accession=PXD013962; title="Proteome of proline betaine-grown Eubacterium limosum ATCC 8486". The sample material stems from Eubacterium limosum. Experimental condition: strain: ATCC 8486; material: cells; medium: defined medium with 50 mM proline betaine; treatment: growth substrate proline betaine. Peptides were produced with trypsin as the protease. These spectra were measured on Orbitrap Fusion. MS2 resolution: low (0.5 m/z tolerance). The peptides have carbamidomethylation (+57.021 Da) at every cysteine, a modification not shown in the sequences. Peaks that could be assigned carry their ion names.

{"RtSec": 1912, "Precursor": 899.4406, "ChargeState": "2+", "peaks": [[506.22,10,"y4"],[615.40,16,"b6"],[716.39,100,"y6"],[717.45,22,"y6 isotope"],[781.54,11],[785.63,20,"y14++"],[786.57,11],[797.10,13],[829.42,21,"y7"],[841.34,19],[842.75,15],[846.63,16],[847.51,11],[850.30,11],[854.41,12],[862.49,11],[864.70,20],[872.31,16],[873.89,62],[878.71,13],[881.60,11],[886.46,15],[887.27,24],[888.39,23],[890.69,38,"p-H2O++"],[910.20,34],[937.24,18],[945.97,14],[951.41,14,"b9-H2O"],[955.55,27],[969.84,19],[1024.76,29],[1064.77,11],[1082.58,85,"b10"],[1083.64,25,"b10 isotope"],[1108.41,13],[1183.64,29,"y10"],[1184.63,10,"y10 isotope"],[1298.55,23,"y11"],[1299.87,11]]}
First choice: DITGLDPQEIPLDDEK, 90%
Chemical formula: C77H124N18O31; Mass error: -0.7 ppm; Explained intensity: 46%; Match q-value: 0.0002; Measured neutral mass: 1796.867 Da; Order taken from the database: D1-I2, T3-L5, P7-E9, P11-L12, D13-K16